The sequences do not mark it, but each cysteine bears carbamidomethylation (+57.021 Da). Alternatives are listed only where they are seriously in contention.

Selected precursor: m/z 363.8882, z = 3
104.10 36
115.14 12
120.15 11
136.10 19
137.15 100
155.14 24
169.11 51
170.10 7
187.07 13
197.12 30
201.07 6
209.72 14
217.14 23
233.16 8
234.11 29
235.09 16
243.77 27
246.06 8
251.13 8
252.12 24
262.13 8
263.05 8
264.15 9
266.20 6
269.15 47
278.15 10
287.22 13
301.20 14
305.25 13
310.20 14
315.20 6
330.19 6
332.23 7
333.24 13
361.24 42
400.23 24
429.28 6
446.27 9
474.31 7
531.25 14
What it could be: {"IK[Label:13C(6)15N(2)]PVLMMNK[Label:13C(6)15N(2)]": 0.99}
Chemical formula: C36[13C]12H88N8[15N]4O11S2
Monoisotopic mass: 1088.6421 Da
Error: +0.6 ppm
Intensity explained: 42%
Cleavages seen: 5 of 8
Taxon: Homo sapiens
Residues the ladder does not order: I1-V4
Peaks accounted for: 104.10 (immonium M) | 137.15 (y1-H2O) | 155.14 (y1) | 233.16 (b2-NH3) | 251.13 (y2-H2O) | 252.12 (y2-NH3) | 266.20 (y4 2+) | 269.15 (y2) | 330.19 (b3-NH3) | 400.23 (y3) | 429.28 (b4-NH3) | 446.27 (b4) | 531.25 (y4)

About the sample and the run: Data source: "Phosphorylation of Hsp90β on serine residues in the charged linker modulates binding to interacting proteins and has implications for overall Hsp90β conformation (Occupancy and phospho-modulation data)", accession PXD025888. Sample origin: Homo sapiens. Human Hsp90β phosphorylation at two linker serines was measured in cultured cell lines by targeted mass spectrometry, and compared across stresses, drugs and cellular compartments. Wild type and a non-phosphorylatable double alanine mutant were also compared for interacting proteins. Instrument | Orbitrap Fusion. Fragment m/z values are accurate only to about 0.5.